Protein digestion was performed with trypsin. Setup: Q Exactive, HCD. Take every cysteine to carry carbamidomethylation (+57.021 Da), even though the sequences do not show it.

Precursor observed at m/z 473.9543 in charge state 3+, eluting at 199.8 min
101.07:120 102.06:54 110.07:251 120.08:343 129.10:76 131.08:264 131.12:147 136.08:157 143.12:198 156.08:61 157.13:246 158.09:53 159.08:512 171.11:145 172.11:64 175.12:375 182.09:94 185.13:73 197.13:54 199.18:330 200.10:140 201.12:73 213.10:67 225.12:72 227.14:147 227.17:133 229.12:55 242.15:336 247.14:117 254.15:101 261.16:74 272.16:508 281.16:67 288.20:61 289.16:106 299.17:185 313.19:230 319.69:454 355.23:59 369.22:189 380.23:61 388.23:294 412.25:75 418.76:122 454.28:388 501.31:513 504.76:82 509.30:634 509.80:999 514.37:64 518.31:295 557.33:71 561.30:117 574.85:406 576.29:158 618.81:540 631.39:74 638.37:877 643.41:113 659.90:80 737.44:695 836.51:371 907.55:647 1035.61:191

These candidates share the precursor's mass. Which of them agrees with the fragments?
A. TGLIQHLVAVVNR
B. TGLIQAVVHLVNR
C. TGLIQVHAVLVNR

Option B: TGLIQAVVHLVNR. Ion matches (b and y): 12 for A, 19 for B and 13 for C.

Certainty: 99%
Identified fragments: 101.07 [Imm-Q], 110.07 [Imm-H], 131.08 [a2], 143.12 [GL-CO internal], 158.09 [y1-NH3], 159.08 [b2], 171.11 [GL internal], 172.11 [QA-CO internal], 175.12 [y1], 199.18 [LI-CO internal], 200.10 [QA internal], 227.17 [LI internal], 242.15 [IQ internal], 254.15 [b3-H2O], 272.16 [b3], 289.16 [y2], 299.17 [QAV internal], 313.19 [IQA internal], 319.69 [y5^2], 355.23 [LIQ internal], 369.22 [y6^2], 388.23 [y3], 412.25 [GLIQ internal], 418.76 [y7^2], 454.28 [y8^2], 501.31 [y4], 509.80 [y9-NH3^2], 518.31 [y9^2], 574.85 [y10^2], 631.39 [y11^2], 638.37 [y5], 659.90 [y12^2], 737.44 [y6], 836.51 [y7], 907.55 [y8], 1035.61 [y9]